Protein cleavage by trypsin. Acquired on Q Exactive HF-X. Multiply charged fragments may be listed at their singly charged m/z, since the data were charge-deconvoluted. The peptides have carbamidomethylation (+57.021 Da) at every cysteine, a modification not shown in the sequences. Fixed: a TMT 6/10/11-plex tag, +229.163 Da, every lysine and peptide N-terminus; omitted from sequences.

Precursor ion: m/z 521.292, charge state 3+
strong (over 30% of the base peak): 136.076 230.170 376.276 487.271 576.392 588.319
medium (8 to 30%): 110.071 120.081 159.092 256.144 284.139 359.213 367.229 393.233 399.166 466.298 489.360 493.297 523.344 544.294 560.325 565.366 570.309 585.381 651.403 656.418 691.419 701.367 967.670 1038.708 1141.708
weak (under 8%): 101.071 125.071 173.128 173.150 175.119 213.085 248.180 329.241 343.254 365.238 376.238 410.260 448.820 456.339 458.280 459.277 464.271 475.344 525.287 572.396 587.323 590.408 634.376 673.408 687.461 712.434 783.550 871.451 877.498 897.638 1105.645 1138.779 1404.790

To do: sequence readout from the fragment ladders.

Precursor at m/z 521.292 and 3+, hence neutral mass 1560.854 Da.

y series, reading in from the C-terminus, initial value water plus a proton (19.018):
y1 376.276: +357.258 = K(+229.16)
y2 489.360: +113.084 = L/I
y3 576.392: +87.032 = S
y4 691.419: +115.027 = D
y5 877.498: +186.079 = W
The whole peptide (MH+) lies 684.36 above the last y ion, matching an unread stretch

b series, N-terminal end first, starting from the mass of a proton (1.007):
b1 359.213: +358.206 = E with the terminal +229.16
b2 487.271: +128.058 = Q
b3 588.319: +101.048 = T
b5 871.451: +283.132 = a gap that fits P + W (order open)

Between the cleavages of b 588.319 and y 877.498, by the precursor mass: 97.05 = P

The spectrum matches EQTPWDSIK, whose calculated mass is 1560.855 Da. The masses do not tell L from I, so that choice is not read from the ladders.

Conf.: very high, 99%
Fragment assignments: {"immonium Q": 101.071, "immonium W": 159.092, "whole tag": 230.170, "b1": 359.213, "y1": 376.276, "int PWD": 399.166, "a2": 459.277, "b2": 487.271, "y2": 489.360, "a3": 560.325, "b3-H2O": 570.309, "y3": 576.392, "b3": 588.319, "y4-H2O": 673.408, "y4": 691.419, "b5": 871.451, "y5": 877.498}